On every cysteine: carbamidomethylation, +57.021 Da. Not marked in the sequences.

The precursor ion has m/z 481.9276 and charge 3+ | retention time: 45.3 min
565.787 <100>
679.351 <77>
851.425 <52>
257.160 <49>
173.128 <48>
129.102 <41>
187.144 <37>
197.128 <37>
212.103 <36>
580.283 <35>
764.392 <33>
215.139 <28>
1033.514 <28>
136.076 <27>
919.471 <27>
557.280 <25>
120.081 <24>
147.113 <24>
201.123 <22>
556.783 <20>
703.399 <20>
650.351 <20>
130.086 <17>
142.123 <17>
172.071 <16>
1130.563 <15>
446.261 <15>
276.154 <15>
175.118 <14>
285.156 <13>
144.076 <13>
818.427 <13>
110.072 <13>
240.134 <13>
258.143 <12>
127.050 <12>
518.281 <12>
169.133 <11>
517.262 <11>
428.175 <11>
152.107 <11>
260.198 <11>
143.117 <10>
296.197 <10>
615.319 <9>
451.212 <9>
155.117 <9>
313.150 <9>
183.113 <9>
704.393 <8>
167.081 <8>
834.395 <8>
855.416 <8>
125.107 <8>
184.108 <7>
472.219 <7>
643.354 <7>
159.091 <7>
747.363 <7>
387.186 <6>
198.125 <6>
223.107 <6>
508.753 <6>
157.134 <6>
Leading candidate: LTVPNTDGKLEEK
P(correct): 99%
Modified residues: none
Calculated monoisotopic mass: 1442.7617 Da
Mass error: -0.5 ppm
Matched intensity: 42%
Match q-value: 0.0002
Source protein: Sex-regulated protein janus-A (GEV33_008263, A0A8J6HHM9)
Stretches of unproven order: L1-T2, G8-K9, L10-E11
Fragment ions:
565.787 <100> y10++
679.351 <77> unknown
851.425 <52> unknown
257.160 <49> unknown
173.128 <48> unknown
129.102 <41> y1-H2O
187.144 <37> a2
197.128 <37> b2-H2O
212.103 <36> unknown
580.283 <35> unknown
764.392 <33> unknown
215.139 <28> b2
1033.514 <28> y9
136.076 <27> unknown
919.471 <27> y8
557.280 <25> y10-NH3++
120.081 <24> unknown
147.113 <24> y1
201.123 <22> unknown
556.783 <20> y10-H2O++
703.399 <20> y6
650.351 <20> unknown
130.086 <17> y1-NH3
142.123 <17> unknown
172.071 <16> unknown
1130.563 <15> y10
446.261 <15> unknown
276.154 <15> y2
175.118 <14> unknown
285.156 <13> unknown
144.076 <13> unknown
818.427 <13> y7
110.072 <13> unknown
240.134 <13> unknown
258.143 <12> y2-H2O
127.050 <12> unknown
518.281 <12> y4
169.133 <11> unknown
517.262 <11> y9++
428.175 <11> int. PNTD
152.107 <11> unknown
260.198 <11> unknown
143.117 <10> unknown
296.197 <10> b3-H2O
615.319 <9> y11++
451.212 <9> unknown
155.117 <9> unknown
313.150 <9> int. PNT
183.113 <9> unknown
704.393 <8> unknown
167.081 <8> unknown
834.395 <8> unknown
855.416 <8> unknown
125.107 <8> unknown
184.108 <7> unknown
472.219 <7> unknown
643.354 <7> unknown
159.091 <7> unknown
747.363 <7> unknown
387.186 <6> y3-H2O
198.125 <6> unknown
223.107 <6> unknown
508.753 <6> unknown
157.134 <6> unknown

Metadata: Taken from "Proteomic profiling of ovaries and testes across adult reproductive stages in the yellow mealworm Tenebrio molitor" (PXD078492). Species sampled: Tenebrio molitor. Conditions of this sample: material: ovary; time: 1 days post-eclosion. Digestion: trypsin. Which instrument and fragmentation? Q Exactive HF and HCD.